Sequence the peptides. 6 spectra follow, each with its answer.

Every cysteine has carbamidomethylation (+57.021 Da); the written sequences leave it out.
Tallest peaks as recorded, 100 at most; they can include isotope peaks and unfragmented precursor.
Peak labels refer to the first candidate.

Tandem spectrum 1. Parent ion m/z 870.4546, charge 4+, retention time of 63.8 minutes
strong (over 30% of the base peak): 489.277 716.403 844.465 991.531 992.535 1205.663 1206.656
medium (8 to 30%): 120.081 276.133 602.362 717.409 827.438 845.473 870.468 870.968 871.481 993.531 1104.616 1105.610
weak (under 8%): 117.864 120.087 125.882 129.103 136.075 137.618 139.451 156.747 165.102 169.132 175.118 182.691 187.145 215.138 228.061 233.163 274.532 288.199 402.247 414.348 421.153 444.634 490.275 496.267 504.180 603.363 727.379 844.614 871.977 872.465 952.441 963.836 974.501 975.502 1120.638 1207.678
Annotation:
Imm-F: 120.081
Imm-Y: 136.075
y1: 175.118
internal-TI-28: 187.145
internal-TI: 215.138
internal-FQ: 276.133
y2: 288.199
y3: 402.247
y4: 489.277
y4 isotope: 490.275
y8^2+: 496.267
y5: 602.362
y5 isotope: 603.363
y6: 716.403
y6 isotope: 717.409
y7-17: 827.438
y7: 844.465
y7 isotope: 845.473
y8-17: 974.501
y8-17 isotope: 975.502
y8: 991.531
y8 isotope: 992.535
y8 2nd isotope: 993.531
y9: 1104.616
y9 isotope: 1105.610
y10: 1205.663
y10 isotope: 1206.656
Peptide: [-17.0265]-QELLEELPILYNSRIGCYVTIFQNISNLR [strong, 90%]
Bonds covered: 10 of 28
Protein's organism: Homo sapiens

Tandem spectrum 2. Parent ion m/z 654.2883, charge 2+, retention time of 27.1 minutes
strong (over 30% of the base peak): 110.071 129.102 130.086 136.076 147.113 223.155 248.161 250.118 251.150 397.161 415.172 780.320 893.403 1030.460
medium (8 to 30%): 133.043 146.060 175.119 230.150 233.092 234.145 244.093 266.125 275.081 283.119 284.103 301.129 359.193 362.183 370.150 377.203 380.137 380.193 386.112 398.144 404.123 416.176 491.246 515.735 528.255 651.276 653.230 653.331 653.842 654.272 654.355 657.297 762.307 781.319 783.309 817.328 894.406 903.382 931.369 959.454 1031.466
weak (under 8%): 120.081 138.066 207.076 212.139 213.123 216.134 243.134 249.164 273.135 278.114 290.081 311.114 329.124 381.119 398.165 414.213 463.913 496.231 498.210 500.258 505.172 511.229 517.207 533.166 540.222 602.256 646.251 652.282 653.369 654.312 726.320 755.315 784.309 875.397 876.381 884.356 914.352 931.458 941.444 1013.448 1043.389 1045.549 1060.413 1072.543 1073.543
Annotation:
Imm-H: 110.071
y1-18: 129.102
y1-17: 130.086
Imm-C(cam): 133.043
Imm-Y: 136.076
y1: 147.113
internal-HL-28: 223.155
y2-18: 230.150
internal-LE: 243.134
internal-NE: 244.093
y2: 248.161
y2 isotope: 249.164
a2: 250.118
internal-HL: 251.150
internal-YH-28: 273.135
internal-CN: 275.081
b2: 278.114
internal-EC: 290.081
internal-YH: 301.129
y3-18: 359.193
internal-HLE-18: 362.183
y3: 377.203
internal-HLE: 380.193
internal-ECN-18: 386.112
b3-18: 397.161
b3-17: 398.144
b3-18 isotope: 398.165
internal-ECN: 404.123
internal-YHL: 414.213
b3: 415.172
b3 isotope: 416.176
y4: 491.246
a4: 500.258
internal-CNET: 505.172
b4-17: 511.229
y8^2+: 515.735
internal-LECN: 517.207
b4: 528.255
internal-ECNE: 533.166
internal-HLEC: 540.222
y5: 651.276
y5 isotope: 652.282
b5: 657.297
y6-18: 762.307
y6: 780.320
y6 isotope: 781.319
b6: 817.328
y7-18: 875.397
y7-17: 876.381
y7: 893.403
y7 isotope: 894.406
a7: 903.382
b7-17: 914.352
b7: 931.369
y8: 1030.460
y8 isotope: 1031.466
b8-17: 1043.389
b8: 1060.413
Peptide: NYHLECNETK [very strong, 99%]
Bonds covered: 8 of 9
Protein's organism: Homo sapiens

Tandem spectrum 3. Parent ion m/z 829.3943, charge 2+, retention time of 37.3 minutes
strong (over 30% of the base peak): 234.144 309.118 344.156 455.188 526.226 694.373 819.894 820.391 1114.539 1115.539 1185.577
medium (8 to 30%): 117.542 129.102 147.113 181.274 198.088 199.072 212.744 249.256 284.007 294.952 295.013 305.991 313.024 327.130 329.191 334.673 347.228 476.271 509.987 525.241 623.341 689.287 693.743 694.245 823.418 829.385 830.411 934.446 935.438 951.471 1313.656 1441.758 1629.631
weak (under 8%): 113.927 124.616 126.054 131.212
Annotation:
y1-18: 129.102
y1: 147.113
b2-18: 198.088
b2-17: 199.072
y2: 234.144
b3-17: 327.130
b3: 344.156
y3: 347.228
b4-17: 455.188
y4: 476.271
b5-18: 525.241
b5-17: 526.226
y5: 623.341
b6-17: 689.287
y6: 694.373
p-18^2+: 819.894
p-18^2+ isotope: 820.391
y7: 823.418
y8-17: 934.446
y8: 951.471
y9: 1114.539
y9 isotope: 1115.539
y10: 1185.577
Peptide: QSQQAYQEAFEISK at M+1 [strong, 90%]
Bonds covered: 11 of 13
Protein's organism: Homo sapiens

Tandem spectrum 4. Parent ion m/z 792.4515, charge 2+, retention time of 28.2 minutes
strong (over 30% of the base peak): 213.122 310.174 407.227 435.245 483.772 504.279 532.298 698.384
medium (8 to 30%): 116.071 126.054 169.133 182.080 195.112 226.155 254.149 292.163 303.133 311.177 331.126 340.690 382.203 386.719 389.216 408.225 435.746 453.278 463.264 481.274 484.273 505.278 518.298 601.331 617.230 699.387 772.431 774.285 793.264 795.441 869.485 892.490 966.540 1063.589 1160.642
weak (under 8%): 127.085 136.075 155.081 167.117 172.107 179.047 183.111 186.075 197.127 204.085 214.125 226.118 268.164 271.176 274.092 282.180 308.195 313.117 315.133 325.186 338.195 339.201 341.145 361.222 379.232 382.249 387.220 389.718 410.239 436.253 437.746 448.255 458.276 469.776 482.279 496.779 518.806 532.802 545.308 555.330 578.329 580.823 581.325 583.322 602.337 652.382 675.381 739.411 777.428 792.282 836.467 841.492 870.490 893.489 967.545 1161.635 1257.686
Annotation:
y1: 116.071
y2-18: 195.112
y2: 213.122
y2 isotope: 214.125
y3-18: 292.163
y3: 310.174
y3 isotope: 311.177
y4-18: 389.216
y4: 407.227
y5: 504.279
y5 isotope: 505.278
internal-PPPPPP: 583.322
y6: 601.331
y6 isotope: 602.337
y7: 698.384
y7 isotope: 699.387
y8: 795.441
y9: 892.490
y9 isotope: 893.489
b12-17: 1257.686
Peptide: [+42.0106]-PLLQTPPPPPPPPPP [very strong, 99%]
Bonds covered: 9 of 14
Protein's organism: Homo sapiens

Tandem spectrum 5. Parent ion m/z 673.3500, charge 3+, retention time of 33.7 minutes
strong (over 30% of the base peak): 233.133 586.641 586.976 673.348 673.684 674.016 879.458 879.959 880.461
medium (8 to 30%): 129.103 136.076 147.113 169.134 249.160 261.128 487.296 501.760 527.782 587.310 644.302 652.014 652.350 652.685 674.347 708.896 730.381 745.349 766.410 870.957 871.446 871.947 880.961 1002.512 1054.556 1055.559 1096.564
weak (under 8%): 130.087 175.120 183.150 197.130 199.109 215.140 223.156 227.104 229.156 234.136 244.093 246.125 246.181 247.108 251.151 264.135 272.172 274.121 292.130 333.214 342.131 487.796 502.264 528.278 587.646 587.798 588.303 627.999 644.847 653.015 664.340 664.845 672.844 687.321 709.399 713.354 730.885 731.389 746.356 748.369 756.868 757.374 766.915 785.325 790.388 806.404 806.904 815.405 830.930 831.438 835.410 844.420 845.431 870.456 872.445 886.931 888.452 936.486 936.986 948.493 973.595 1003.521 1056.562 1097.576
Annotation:
y1-18: 129.103
y1-17: 130.087
y1: 147.113
b2-64: 197.130
internal-PE-28: 199.109
y4-17^2+: 215.140
internal-PE: 227.104
y2-17: 229.156
a2: 233.133
a2 isotope: 234.136
y2: 246.181
b2: 261.128
y3: 333.214
internal-PED: 342.131
y9^2+: 487.296
y9^2+ isotope: 487.796
y16^3+: 586.641
y16^3+ isotope: 586.976
y16^3+ 2nd isotope: 587.310
y16^3+ 3rd isotope: 587.646
y12^2+: 644.847
p-64^3+: 652.014
p-64^3+ isotope: 652.350
p-64^3+ 2nd isotope: 652.685
p-64^3+ 3rd isotope: 653.015
p^3+: 673.348
p^3+ isotope: 673.684
p^3+ 2nd isotope: 674.016
p^3+ 3rd isotope: 674.347
y13^2+: 708.896
y13^2+ isotope: 709.399
y14^2+: 766.410
y14^2+ isotope: 766.915
y15^2+: 830.930
y15^2+ isotope: 831.438
y16-18^2+: 870.456
y16-18^2+ isotope: 870.957
y16^2+: 879.458
y16^2+ isotope: 879.959
y16^2+ 2nd isotope: 880.461
y16^2+ 3rd isotope: 880.961
b16^2+: 886.931
Peptide: M[+15.9949]LPEDKEADSLRGNISVK [very strong, 99%]
Bonds covered: 9 of 17
Protein's organism: Homo sapiens

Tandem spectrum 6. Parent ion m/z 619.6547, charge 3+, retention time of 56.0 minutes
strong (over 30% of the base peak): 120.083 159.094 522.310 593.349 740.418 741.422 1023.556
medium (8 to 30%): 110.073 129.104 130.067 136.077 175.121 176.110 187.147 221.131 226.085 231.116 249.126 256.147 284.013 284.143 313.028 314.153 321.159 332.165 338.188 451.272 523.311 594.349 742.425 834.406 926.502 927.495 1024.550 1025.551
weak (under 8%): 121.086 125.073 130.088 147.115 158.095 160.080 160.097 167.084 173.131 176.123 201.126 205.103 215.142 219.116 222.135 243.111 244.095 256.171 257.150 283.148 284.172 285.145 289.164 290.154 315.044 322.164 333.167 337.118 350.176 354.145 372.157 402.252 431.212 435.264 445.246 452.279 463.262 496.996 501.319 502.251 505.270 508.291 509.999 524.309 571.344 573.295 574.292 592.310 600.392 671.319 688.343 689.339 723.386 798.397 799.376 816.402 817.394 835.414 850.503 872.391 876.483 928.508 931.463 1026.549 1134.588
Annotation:
Imm-F: 120.083
Imm-F isotope: 121.086
Imm-Y: 136.077
y1-17: 158.095
Imm-W: 159.094
Imm-W isotope: 160.097
y1: 175.121
y1 isotope: 176.123
internal-TI-28: 187.147
internal-TI: 215.142
internal-FA: 219.116
a2: 221.131
a2 isotope: 222.135
internal-EN-18: 226.085
b2-18: 231.116
internal-NQ: 243.111
internal-EN: 244.095
b2: 249.126
internal-PW-28: 256.147
internal-AAI: 256.171
internal-PW-28 isotope: 257.150
internal-PW: 284.143
internal-PW isotope: 285.145
internal-FAA: 290.154
y2-17: 321.159
y2-17 isotope: 322.164
b3-18: 332.165
b3-18 isotope: 333.167
y2: 338.188
b3: 350.176
internal-ENQ-18: 354.145
internal-ENQ: 372.157
internal-PWF: 431.212
a4: 435.264
b4-18: 445.246
y3: 451.272
y3 isotope: 452.279
b4: 463.262
internal-PWFA: 502.251
y4: 522.310
y4 isotope: 523.311
b5-18: 574.292
b5: 592.310
y5: 593.349
y5 isotope: 594.349
b6-18: 688.343
y6-17: 723.386
y6: 740.418
y6 isotope: 741.422
y6 2nd isotope: 742.425
b7-18: 816.402
b7: 834.406
b7 isotope: 835.414
y7: 926.502
b8: 931.463
y8: 1023.556
y9-17: 1134.588
Peptide: FTTIENQPWFAAIYR [very strong, 99%]
Bonds covered: 12 of 14
Protein's organism: Homo sapiens

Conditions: The sample is from Homo sapiens. Fragment ions were generated by HCD.